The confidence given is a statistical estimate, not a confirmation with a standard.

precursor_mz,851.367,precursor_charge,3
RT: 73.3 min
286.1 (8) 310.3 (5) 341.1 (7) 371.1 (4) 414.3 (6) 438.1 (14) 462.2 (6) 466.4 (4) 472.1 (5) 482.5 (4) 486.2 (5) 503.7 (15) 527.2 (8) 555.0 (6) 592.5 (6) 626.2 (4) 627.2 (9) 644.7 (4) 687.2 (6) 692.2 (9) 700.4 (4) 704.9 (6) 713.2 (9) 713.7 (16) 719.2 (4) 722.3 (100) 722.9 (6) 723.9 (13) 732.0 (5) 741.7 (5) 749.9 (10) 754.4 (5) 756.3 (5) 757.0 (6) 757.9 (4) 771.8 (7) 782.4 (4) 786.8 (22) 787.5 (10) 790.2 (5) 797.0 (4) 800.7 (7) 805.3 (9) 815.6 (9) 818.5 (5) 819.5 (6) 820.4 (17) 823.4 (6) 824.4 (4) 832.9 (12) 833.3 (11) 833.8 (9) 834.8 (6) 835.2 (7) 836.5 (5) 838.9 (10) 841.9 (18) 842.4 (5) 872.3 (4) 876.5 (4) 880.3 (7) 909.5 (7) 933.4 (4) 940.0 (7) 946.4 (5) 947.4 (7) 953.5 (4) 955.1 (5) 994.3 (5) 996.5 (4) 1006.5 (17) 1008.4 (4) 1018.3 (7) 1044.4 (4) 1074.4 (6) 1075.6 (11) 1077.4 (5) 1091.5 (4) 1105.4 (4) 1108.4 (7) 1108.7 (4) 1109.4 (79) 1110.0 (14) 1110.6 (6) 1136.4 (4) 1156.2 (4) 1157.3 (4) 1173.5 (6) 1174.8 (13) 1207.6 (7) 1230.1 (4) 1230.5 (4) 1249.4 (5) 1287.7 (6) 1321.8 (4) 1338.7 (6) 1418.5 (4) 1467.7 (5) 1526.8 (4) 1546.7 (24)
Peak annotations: 909.5: y9, 1006.5: y10, 503.7: y10 2+, 722.3: y14 2+, 286.1: b3, 687.2: b6, 1109.4: b9, 1418.5: b12, 1546.7: b13, 833.3: b7-NH3, 1091.5: b9-H2O, 841.9: b15-H2O 2+
Peptide candidates: {"VGEIC[+57.0215]QYC[+57.0215]VPPDQPGNAC[+57.0215]TMAGK": "very likely, 90%"}
PTMs: carbamidomethylation on C5, carbamidomethylation on C8 and carbamidomethylation on C18 | Monoisotopic mass: 2551.0964 Da | Intensity explained: 34% | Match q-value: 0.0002 | Measured neutral mass: 2551.079 Da

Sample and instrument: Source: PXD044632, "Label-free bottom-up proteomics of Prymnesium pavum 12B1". The sample originates from Prymnesium parvum. Conditions of this sample: strain: 12B1; material: lyophilized cell pellet; extract: tryptic peptides (urea/SDS lysate). Cleaved with trypsin. Mass spectrometer Orbitrap Fusion, fragmentation CID. Expect fragment mass errors of up to 0.5 m/z.